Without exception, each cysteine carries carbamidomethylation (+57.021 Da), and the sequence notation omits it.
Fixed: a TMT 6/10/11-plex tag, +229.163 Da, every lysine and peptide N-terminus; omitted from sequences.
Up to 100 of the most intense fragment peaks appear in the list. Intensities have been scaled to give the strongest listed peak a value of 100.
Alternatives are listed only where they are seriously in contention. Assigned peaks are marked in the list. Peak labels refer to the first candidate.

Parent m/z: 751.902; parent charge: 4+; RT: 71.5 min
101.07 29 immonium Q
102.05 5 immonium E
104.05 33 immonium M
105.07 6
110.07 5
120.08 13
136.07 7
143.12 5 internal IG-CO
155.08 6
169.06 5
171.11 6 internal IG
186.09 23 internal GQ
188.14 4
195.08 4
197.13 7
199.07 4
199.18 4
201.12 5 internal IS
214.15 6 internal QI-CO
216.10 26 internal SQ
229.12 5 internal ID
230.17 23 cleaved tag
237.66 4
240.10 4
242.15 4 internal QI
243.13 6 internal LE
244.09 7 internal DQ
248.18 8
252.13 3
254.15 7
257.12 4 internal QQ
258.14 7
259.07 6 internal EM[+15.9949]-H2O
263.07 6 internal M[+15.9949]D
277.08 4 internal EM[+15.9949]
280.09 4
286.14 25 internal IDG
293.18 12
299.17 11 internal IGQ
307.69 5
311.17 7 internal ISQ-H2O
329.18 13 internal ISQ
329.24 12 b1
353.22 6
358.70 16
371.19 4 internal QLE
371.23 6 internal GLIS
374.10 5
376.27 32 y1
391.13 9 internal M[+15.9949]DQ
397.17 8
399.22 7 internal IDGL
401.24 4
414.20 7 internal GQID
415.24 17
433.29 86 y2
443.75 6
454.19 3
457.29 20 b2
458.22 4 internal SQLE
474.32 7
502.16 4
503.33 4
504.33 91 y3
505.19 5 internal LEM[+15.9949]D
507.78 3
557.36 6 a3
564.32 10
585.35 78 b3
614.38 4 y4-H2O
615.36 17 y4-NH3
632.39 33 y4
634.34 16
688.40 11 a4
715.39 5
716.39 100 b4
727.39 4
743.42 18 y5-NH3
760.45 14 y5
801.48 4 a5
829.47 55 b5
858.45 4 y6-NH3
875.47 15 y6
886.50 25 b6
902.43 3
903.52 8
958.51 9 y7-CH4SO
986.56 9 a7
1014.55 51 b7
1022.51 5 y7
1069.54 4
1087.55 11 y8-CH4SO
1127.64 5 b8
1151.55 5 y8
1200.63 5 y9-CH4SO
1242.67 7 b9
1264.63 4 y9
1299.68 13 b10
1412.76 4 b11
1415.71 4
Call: VQQMIGQIDGLISQLEM[+15.9949]DQQAGK (confident, 99%)
Monoisotopic mass: 3003.5775 Da
Matched intensity: 81%
Cleavages seen: 20 of 22
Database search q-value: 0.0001
Protein match: Mitochondrial proton/calcium exchanger protein (LETM1, O95202)
Location: 612-634
Species: Homo sapiens
Observed mass: 3003.579 Da

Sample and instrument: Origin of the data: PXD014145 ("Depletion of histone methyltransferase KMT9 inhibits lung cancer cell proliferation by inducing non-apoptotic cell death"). The origin of the sample is Homo sapiens. The study asks what the histone methyltransferase KMT9 does in lung cancer cells. A549 lung adenocarcinoma cells were transfected with control siRNA or siRNA against KMT9alpha (4 replicates each), and proteomes were compared by TMT multiplexing alongside RNA-Seq and functional assays. Conditions of this sample: strain: A549; material: cells; time: 3 days after transfection; medium: DMEM with 10% fetal calf serum; mixed conditions: siControl and siKMT9alpha knock-down, 4 replicates each. Protein digestion was performed with trypsin. For these measurements the instrument was Q Exactive and fragmentation was done by HCD.